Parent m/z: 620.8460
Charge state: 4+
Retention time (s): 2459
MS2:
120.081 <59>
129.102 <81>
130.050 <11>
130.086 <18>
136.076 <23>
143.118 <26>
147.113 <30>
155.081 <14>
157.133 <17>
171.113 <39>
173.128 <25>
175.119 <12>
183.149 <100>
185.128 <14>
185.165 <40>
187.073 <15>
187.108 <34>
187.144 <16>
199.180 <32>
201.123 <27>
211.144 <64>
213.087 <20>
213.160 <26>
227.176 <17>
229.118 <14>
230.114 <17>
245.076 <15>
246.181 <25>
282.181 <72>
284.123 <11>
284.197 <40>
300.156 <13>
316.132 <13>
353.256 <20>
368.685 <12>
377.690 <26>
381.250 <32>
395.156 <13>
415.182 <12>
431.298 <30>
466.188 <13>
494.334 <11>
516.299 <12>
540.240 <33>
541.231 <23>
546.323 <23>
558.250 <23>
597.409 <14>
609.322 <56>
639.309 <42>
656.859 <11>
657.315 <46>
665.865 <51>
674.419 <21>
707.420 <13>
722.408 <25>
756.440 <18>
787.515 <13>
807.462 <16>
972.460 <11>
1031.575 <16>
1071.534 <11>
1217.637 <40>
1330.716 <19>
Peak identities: 147.113 = y1, 246.181 = y2, 431.298 = y4, 546.323 = y5, 674.419 = y6, 1031.575 = y9, 1217.637 = y11, 609.322 = y11^2, 1330.716 = y12, 665.865 = y12^2, 722.408 = y13^2, 807.462 = y15^2, 558.250 = b6, 657.315 = b7, 129.102 = y1-H2O, 130.086 = y1-NH3, 656.859 = y12-H2O^2, 540.240 = b6-H2O, 541.231 = b6-NH3, 639.309 = b7-H2O, 230.114 = int. TAG, 282.181 = int. PLA, 284.197 = int. LAV, 300.156 = int. LGE, 381.250 = int. VPLA, 415.182 = int. LGED, 494.334 = int. PLAVI
Putative peptide: QAETAGVPLAVILGEDELKDGKVK
Certainty: secure, 99%
PTMs: none | Molecular formula: C109H186N28O37 | Calculated mass: 2479.3534 Da | Error: +0.6 ppm | Cleavages seen: 12 of 23 | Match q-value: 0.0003

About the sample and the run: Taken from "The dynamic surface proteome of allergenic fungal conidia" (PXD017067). Conditions of this sample: organism: Alternaria alternata; material: resting conidia. The sample was digested using trypsin. Instrument = Q Exactive.